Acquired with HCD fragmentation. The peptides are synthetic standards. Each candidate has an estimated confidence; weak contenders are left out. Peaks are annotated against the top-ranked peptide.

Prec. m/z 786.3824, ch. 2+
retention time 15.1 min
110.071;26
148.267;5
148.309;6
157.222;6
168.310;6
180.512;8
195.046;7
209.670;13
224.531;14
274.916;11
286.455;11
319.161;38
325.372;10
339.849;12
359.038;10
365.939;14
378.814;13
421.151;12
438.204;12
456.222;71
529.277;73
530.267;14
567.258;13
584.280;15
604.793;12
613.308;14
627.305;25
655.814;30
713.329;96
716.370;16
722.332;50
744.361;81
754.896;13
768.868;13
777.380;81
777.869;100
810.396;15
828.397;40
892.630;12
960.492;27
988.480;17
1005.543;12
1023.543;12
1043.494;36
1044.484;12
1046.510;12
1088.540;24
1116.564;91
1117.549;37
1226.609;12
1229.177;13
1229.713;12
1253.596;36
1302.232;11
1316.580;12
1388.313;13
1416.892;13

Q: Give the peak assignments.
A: y3 at 319.161, y4 at 456.222, y5 at 584.280, y7 at 828.397, y9 at 1043.494, y12 at 1316.580, b5 at 529.277, b7 at 744.361, b9 at 988.480, b10 at 1116.564, b11 at 1253.596, b11 2+ at 627.305, b12 2+ at 655.814, b13 2+ at 713.329, y4-H2O at 438.204, y5-NH3 at 567.258, y7-H2O at 810.396, a7 at 716.370, a9 at 960.492, a10 at 1088.540, p-H2O 2+ at 777.380, p-NH3 2+ at 777.869, imm(H) at 110.071

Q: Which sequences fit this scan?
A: {"RVSADSQPFQHGDK": 0.99}

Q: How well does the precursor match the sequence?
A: Against the calculated m/z of 786.3817, the error is +0.9 ppm.